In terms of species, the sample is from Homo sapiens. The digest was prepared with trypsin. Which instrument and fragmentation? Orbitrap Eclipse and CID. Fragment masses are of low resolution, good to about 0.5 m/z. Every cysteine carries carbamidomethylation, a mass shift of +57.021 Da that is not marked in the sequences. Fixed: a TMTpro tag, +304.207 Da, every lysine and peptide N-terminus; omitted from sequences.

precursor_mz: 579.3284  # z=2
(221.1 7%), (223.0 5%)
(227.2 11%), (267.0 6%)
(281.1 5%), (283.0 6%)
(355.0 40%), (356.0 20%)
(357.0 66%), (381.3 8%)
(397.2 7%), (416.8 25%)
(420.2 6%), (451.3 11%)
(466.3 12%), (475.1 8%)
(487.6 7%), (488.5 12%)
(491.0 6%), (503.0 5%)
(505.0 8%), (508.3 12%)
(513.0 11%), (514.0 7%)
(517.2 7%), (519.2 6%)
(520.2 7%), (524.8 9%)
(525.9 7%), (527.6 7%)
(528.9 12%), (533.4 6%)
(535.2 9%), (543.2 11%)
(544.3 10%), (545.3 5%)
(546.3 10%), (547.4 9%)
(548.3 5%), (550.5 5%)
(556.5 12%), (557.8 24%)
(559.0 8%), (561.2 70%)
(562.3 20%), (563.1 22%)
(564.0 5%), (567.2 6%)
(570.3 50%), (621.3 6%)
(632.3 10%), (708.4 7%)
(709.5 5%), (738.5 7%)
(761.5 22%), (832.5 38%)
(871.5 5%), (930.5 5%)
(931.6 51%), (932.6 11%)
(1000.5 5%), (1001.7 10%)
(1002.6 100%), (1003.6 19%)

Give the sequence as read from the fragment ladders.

Precursor m/z 579.3284, charge 2+, neutral mass 1156.642 Da.

y series, reading in from the C-terminus, initial value water plus a proton (19.018):
y2 227.2: +208.2 = a gap (could be A + H, in either order)
y4 397.2: +170.0 = a gap (could be A + V, or G + L/I, in either order)
y ion 738.5: +341.3 = residues not identified by this step
From the last y ion up to MH+: 419.1 = D with the terminal +304.21

b ladder, read from the N-terminal end, beginning with a proton (1.007):
b1 420.2: +419.2 = D with the terminal +304.21
b2 533.4: +113.2 = L/I
b3 632.3: +98.9 = V
b4 761.5: +129.2 = E
b5 832.5: +71.0 = A
b6 931.6: +99.1 = V
b7 1002.6: +71.0 = A
Between the last b ion and the whole peptide (MH+ - H2O): 137.0 = H

Result: DLVEAVAH, 1156.641 Da (calculated). These steps cannot tell L from I.

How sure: 99%
Peak assignments: y2 227.2 | y4 397.2 | b1 420.2 | y5-H2O 508.3 | b2 533.4 | prec-H2O++ 570.3 | b3 632.3 | y7 738.5 | b4 761.5 | b5 832.5 | b6 931.6 | b6 13C 932.6 | b7 1002.6 | b7 13C 1003.6